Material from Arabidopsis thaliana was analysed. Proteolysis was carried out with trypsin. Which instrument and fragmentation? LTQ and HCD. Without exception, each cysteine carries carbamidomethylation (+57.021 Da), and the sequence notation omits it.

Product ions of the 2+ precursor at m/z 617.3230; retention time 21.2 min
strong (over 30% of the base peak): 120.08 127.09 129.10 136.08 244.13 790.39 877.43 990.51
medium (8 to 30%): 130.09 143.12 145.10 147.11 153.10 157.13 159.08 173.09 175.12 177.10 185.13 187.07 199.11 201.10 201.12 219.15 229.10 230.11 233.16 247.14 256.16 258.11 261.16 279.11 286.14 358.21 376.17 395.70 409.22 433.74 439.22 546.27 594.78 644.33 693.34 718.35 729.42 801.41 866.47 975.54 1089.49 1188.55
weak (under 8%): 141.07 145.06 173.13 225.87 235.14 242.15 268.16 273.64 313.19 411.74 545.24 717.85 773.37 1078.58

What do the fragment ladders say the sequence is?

The neutral mass of the precursor (m/z 617.3230, 2+) is 1232.631 Da.

y ions in order from the C-terminus, measured from water plus a proton (19.018):
y1 175.12: +156.10 = R
y3 409.22: +234.10 = a gap consistent with A + Y, or F + S, or H + P
y4 546.27: +137.05 = H
y5 693.34: +147.07 = F
y6 790.39: +97.05 = P
y7 877.43: +87.04 = S
y8 990.51: +113.08 = L/I
Intact peptide (MH+) less the final y ion: 243.13 = a gap consistent with D + K, or R + S

Beginning at a proton (1.007), read the b ions from the N-terminus:
b2 145.06: +144.05 = a gap consistent with G + S
b3 244.13: +99.07 = V

Putting the steps together: [144.05 Da]VLSPFH[234.10 Da]R. This is not a full sequence. L stands for leucine or isoleucine, which have the same mass.

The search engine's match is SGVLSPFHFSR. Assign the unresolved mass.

- SG: calculated 144.053, observed 144.05
- FS: calculated 234.100, observed 234.10
Calculated mass 1232.630 Da; observed 1232.631 Da.

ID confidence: 99%
Assignments: {"175.12": "y1", "409.22": "y3", "546.27": "y4", "693.34": "y5", "790.39": "y6", "395.70": "y6^2", "877.43": "y7", "439.22": "y7^2", "990.51": "y8", "145.06": "b2", "244.13": "b3", "773.37": "y6-NH3", "120.08": "imm. F"}